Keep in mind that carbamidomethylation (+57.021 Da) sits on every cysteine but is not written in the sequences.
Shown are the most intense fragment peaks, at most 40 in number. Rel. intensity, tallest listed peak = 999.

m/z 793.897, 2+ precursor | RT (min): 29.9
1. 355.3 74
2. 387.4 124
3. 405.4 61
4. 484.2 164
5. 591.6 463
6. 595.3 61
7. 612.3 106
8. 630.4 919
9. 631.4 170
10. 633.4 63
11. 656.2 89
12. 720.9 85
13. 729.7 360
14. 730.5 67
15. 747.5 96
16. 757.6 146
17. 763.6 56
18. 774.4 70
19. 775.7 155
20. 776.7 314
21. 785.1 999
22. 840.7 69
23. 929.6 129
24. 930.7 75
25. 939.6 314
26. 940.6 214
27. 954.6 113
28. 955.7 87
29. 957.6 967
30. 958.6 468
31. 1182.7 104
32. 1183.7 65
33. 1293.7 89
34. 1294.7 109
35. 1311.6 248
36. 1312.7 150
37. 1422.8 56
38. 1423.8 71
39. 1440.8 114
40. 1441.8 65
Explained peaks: 387.4 y3-H2O | 405.4 y3 | 591.6 y11^2 | 612.3 y5-H2O | 630.4 y5 | 631.4 y5 M+1 | 633.4 b5 | 656.2 y12^2 | 729.7 y13^2 | 747.5 b7 | 785.1 precursor-H2O^2 | 840.7 y7 | 929.6 a9 | 939.6 b9-H2O | 954.6 y9 | 955.7 y9 M+1 | 957.6 b9 | 958.6 b9 M+1 | 1182.7 b11 | 1183.7 b11 M+1 | 1293.7 b12-H2O or y12-NH3 | 1294.7 b12-NH3 | 1311.6 b12 | 1312.7 b12 M+1 | 1422.8 b13-H2O | 1423.8 b13-NH3 | 1440.8 b13 | 1441.8 b13 M+1
First choice: EFEGR(+14.02)GGPLPQEEK (confidence 0.99)
Modifications: methylation on R5; Formula: C69H107N19O24; Monoisotopic mass: 1585.7736 Da; Bonds covered: 9 of 13; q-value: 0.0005; Source protein: pre-mRNA 3' end processing protein WDR33 (WDR33, Q9C0J8); Taxon: Homo sapiens; Observed mass: 1585.779 Da

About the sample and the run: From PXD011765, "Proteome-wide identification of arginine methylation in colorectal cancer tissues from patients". Sample from Homo sapiens. The digestion used trypsin. Measured on LTQ Orbitrap Velos (CID). Fragment m/z values are accurate only to about 0.5.